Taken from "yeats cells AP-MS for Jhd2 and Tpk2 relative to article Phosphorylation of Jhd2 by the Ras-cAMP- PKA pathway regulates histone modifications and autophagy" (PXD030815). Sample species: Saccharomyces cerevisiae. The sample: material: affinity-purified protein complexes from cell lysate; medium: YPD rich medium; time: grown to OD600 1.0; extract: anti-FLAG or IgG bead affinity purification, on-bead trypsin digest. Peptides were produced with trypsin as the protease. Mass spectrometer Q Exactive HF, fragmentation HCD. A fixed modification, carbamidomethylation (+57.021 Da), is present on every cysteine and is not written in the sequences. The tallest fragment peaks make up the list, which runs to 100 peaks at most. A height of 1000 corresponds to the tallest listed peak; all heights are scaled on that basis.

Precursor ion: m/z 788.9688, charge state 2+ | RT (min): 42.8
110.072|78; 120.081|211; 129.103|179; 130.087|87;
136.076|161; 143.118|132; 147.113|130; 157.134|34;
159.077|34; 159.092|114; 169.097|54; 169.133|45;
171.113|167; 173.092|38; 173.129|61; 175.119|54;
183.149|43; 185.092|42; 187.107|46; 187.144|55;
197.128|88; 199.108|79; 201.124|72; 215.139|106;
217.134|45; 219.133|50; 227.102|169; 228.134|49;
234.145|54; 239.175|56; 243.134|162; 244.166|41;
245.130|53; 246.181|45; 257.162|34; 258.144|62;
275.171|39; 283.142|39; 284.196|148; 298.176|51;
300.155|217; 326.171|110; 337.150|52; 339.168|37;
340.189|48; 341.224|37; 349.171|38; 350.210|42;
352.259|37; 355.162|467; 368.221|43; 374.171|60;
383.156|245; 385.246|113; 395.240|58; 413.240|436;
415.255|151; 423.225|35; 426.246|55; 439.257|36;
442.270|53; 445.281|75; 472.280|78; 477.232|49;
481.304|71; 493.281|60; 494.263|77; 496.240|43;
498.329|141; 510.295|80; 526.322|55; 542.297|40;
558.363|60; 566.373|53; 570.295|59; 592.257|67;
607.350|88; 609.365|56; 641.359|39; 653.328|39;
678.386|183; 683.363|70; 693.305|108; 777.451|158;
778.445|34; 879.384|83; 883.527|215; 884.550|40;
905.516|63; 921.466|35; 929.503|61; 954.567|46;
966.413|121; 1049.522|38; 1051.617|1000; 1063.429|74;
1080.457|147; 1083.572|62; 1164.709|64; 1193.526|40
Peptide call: LGIEIPAPEVLAVQK (prob. 99%)
Modifications: none; Matched intensity: 42%; Bonds covered: 10 of 14; From protein: Pyruvate kinase 1 (CDC19, P00549); Protein's organism: Saccharomyces cerevisiae; Measured neutral mass: 1575.923 Da; Specificity: one end was not made by the enzyme; Residues whose order the peaks leave open: L1-G2, P8-V10, A12-V13
What each peak is:
- y10, 1051.617
- b4, 413.240
- int GIE, 300.155
- y8, 883.527
- y1-H2O, 129.103
- b2, 171.113
- b3, 284.196
- a5, 498.329
- a2, 143.118
- y1, 147.113
- a4, 385.246
- int PEV, 326.171
- int PAPEVL, 607.350
- y1-NH3, 130.087
- int PEVLA, 510.295
- int PAPEV, 494.263
- y4, 445.281
- y11, 1164.709
- y2-NH3, 258.144
- y5, 558.363
- int PEVLAV, 609.365
- b5, 526.322
- y8++, 442.270
- int EIP, 340.189
- y9, 954.567
- y2, 275.171
- int PEVL, 439.257
- y2-H2O, 257.162